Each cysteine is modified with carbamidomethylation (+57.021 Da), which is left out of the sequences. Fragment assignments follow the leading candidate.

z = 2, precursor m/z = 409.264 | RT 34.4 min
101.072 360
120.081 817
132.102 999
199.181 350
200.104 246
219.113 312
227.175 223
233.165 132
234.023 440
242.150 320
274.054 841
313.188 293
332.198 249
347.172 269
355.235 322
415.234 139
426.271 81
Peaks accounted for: y1 132.102, b2 227.175, b3 355.235, b4 426.271, a2 199.181, internal QA 200.104, internal AF 219.113, internal LQ 242.150, internal LQA 313.188, internal AFI 332.198, internal QAF 347.172, Imm-Q 101.072, Imm-F 120.081
Possible sequences:
1. LLQAFII | 95%
Mods: none
Theoretical neutral mass: 816.5109 Da
Explained intensity: 76%
Cleavages seen: 4 of 6
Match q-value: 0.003
Organism: Mus musculus
Neutral mass: 816.513 Da
Residues the ladder does not order: F5-I6

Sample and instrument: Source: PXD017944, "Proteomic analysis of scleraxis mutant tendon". Organism of origin: Mus musculus. Conditions of this sample: material: plantaris tendon; genotype: wild type; treatment: mechanical overload; time: 14 days overload; extract: 4 M guanidine-HCl soluble fraction. Digestion enzyme: trypsin. Instrument = Q Exactive.